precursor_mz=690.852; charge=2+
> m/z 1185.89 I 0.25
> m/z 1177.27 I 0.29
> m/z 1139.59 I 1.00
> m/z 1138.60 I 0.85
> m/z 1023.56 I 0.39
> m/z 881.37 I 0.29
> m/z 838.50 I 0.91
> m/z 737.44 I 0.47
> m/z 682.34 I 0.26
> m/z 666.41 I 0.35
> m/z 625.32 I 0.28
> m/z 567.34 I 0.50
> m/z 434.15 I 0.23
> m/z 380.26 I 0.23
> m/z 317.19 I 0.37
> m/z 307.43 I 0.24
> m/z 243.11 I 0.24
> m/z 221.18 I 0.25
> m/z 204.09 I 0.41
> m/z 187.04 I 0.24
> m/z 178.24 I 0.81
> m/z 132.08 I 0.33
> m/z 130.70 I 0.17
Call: NQDGQTAVHIAAR (prob. 0.99)
Elemental formula: C56H93N21O20 | Intensity explained: 49% | Precursor neutral mass: 1379.689 Da
Fragment annotation: {"243.11": "b2", "317.19": "y3", "567.34": "y5", "625.32": "y12-NH3++", "666.41": "y6", "682.34": "p-NH3++", "737.44": "y7", "838.50": "y8", "1023.56": "y10", "1138.60": "y11"}

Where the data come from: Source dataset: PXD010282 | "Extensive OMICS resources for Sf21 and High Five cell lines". Organisms in this study: Spodoptera frugiperda and Trichoplusia ni. Conditions of this sample: strain: High Five; material: cells; extract: tryptic peptides, high pH reversed-phase prefractionated; method: MaxQuant Andromeda peak list, HCD FTMS. Proteins were cut into peptides with trypsin. Fragment peaks have been charge-reduced to 1+ wherever their charge could be determined.